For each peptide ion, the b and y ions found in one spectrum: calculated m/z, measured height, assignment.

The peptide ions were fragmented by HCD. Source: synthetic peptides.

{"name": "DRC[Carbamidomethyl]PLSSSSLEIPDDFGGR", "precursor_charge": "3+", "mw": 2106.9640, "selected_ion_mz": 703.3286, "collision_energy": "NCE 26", "msms": [[1345.642, 7, "b12"], [1232.558, 26, "b11"], [1118.548, 2, "y10"], [1103.515, 5, "b10"], [1005.464, 14, "y9"], [990.431, 10, "b9"], [903.399, 2, "b8"], [876.421, 25, "y8"], [816.367, 3, "b7"], [790.384, 3, "y15 2+"], [763.337, 100, "y7"], [733.842, 3, "y14 2+"], [729.335, 5, "b6"], [673.324, 7, "b12 2+"], [666.284, 5, "y6"], [642.303, 8, "b5"], [616.782, 20, "b11 2+"], [603.293, 3, "y11 2+"], [552.261, 6, "b10 2+"], [551.257, 5, "y5"], [438.714, 7, "y8 2+"], [436.230, 4, "y4"], [432.166, 1, "b3"], [382.172, 31, "y7 2+"], [365.171, 1, "b6 2+"], [289.162, 1, "y3"], [175.119, 3, "y1"]]}

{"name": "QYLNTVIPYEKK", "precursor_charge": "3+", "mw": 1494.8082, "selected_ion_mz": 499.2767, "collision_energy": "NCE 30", "msms": [[977.567, 2, "y8"], [876.519, 4, "y7"], [777.451, 23, "y6"], [719.372, 6, "b6"], [675.359, 2, "b11 2+"], [664.366, 100, "y5"], [620.304, 15, "b5"], [602.850, 3, "y10 2+"], [567.314, 11, "y4"], [546.308, 2, "y9 2+"], [519.256, 6, "b4"], [489.287, 2, "y8 2+"], [405.213, 3, "b3"], [404.250, 5, "y3"], [389.229, 2, "y6 2+"], [332.687, 30, "y5 2+"], [292.129, 4, "b2"], [275.208, 11, "y2"], [147.113, 8, "y1"]]}

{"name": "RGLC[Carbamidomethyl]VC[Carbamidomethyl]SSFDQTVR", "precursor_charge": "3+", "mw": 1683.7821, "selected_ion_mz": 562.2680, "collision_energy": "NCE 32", "msms": [[1182.503, 3, "b10"], [1099.484, 23, "y9"], [1067.476, 3, "b9"], [939.453, 83, "y8"], [920.408, 22, "b8"], [852.421, 53, "y7"], [833.376, 17, "b7"], [765.389, 64, "y6"], [746.344, 25, "b6"], [618.321, 91, "y5"], [586.313, 97, "b5"], [503.294, 62, "y4"], [487.245, 100, "b4"], [383.198, 4, "y6 2+"], [375.235, 22, "y3"], [373.675, 7, "b6 2+"], [327.214, 18, "b3"], [293.660, 10, "b5 2+"], [274.187, 10, "y2"], [244.126, 22, "b4 2+"], [175.119, 22, "y1"]]}

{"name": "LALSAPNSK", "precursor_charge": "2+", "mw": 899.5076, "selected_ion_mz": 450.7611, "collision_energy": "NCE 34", "msms": [[787.431, 25, "y8"], [716.394, 64, "y7"], [603.310, 76, "y6"], [516.278, 34, "y5"], [445.241, 100, "y4"], [348.188, 7, "y3"], [234.145, 9, "y2"], [185.128, 80, "b2"], [147.113, 62, "y1"]]}

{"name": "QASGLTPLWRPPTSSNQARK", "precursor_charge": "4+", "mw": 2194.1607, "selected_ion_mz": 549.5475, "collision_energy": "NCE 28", "msms": [[869.971, 5, "y15 2+"], [819.447, 43, "y14 2+"], [790.417, 2, "y7"], [790.415, 2, "b15 2+"], [770.921, 11, "y13 2+"], [714.379, 19, "y12 2+"], [703.383, 2, "y6"], [683.692, 2, "b19 3+"], [666.029, 4, "y18 3+"], [637.018, 3, "y17 3+"], [621.339, 5, "y11 2+"], [618.011, 2, "y16 3+"], [616.353, 3, "y5"], [580.316, 58, "y15 3+"], [546.634, 100, "y14 3+"], [543.289, 8, "y10 2+"], [514.283, 5, "y13 3+"], [502.310, 3, "y4"], [476.588, 2, "y12 3+"], [457.241, 2, "b5"], [414.562, 1, "y11 3+"], [374.251, 2, "y3"], [352.196, 3, "y6 2+"], [308.680, 1, "y5 2+"], [287.135, 1, "b3"], [200.103, 7, "b2"], [147.113, 3, "y1"]]}

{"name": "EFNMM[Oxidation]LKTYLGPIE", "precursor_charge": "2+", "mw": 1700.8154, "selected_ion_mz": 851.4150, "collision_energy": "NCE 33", "msms": [[1344.633, 21, "b11"], [1180.628, 24, "y10"], [1174.527, 13, "b9"], [1033.593, 16, "y9"], [1011.464, 25, "b8"], [920.509, 36, "y8"], [782.321, 15, "b6"], [669.237, 20, "b5"], [415.219, 82, "y4"], [391.161, 56, "b3"], [358.197, 100, "y3"], [277.118, 30, "b2"], [261.145, 32, "y2"], [148.060, 55, "y1"]]}

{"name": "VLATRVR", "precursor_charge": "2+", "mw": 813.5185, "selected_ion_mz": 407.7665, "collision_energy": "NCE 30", "msms": [[715.457, 29, "y6"], [602.373, 70, "y5"], [541.346, 30, "b5"], [531.336, 12, "y4"], [358.232, 73, "y6 2+"], [301.690, 8, "y5 2+"], [274.187, 9, "y2"], [213.160, 35, "b2"], [175.119, 100, "y1"]]}

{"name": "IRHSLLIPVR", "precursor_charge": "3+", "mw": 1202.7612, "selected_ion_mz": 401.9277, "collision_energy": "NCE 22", "msms": [[833.536, 4, "b7"], [797.524, 1, "y7"], [720.452, 37, "b6"], [710.492, 1, "y6"], [607.367, 20, "b5"], [597.408, 23, "y5"], [545.846, 1, "y9 2+"], [515.332, 1, "b9 2+"], [494.283, 8, "b4"], [484.324, 25, "y4"], [467.795, 1, "y8 2+"], [465.798, 1, "b8 2+"], [417.271, 19, "b7 2+"], [407.251, 3, "b3"], [371.240, 100, "y3"], [360.729, 40, "b6 2+"], [355.750, 1, "y6 2+"], [304.187, 18, "b5 2+"], [299.208, 1, "y5 2+"], [274.187, 2, "y2"], [270.192, 1, "b2"], [247.645, 6, "b4 2+"], [242.666, 4, "y4 2+"], [204.129, 1, "b3 2+"], [186.124, 13, "y3 2+"], [175.119, 5, "y1"]]}

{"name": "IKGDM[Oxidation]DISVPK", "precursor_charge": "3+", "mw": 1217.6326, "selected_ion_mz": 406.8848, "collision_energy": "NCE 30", "msms": [[977.461, 1, "y9"], [876.413, 1, "b8"], [789.381, 1, "b7"], [676.297, 30, "b6"], [561.270, 3, "b5"], [553.282, 4, "y10 2+"], [543.350, 4, "y5"], [430.266, 30, "y4"], [414.235, 4, "b4"], [343.234, 4, "y3"], [338.652, 7, "b6 2+"], [281.139, 2, "b5 2+"], [272.179, 1, "y5 2+"], [244.166, 100, "y2"], [242.186, 4, "b2"], [207.621, 1, "b4 2+"], [147.113, 8, "y1"]]}